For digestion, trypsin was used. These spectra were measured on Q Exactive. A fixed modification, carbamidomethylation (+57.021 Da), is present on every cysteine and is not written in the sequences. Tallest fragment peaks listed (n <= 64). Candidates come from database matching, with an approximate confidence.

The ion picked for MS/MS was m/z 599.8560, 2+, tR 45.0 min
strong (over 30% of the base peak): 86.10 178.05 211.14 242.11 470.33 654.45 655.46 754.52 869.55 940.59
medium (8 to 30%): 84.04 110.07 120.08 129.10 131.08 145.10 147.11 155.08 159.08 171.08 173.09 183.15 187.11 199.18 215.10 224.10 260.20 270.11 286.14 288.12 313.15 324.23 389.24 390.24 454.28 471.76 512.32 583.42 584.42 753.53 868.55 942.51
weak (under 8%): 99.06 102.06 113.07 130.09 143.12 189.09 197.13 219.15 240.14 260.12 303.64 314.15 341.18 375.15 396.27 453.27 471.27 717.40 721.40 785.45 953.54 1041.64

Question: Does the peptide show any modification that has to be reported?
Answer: The answer is no.

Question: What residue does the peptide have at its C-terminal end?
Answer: Lysine [K].

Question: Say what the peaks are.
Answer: y1 +K at 147.11; y2 +L at 260.20; y4 +PL at 470.33; y5 +L at 583.42; y6 +A at 654.45; y7 +V at 753.53; y8 +D at 868.55; b2 +AS at 159.08; b3 +T at 260.12; y1-H2O at 129.10; y1-NH3 at 130.09; b3-H2O at 242.11; b4-H2O at 313.15; a2 at 131.08; internal-TAD-H2O at 270.11; internal-ADV at 286.14; internal-TAD at 288.12; internal-LPL at 324.23; internal-STAD at 375.15; imm(L/I) at 86.10

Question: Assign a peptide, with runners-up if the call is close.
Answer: ASTADVALPLLK
Certainty: almost certain, 99%

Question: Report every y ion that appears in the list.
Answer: y1, y2, y4, y5, y6, y7 and y8.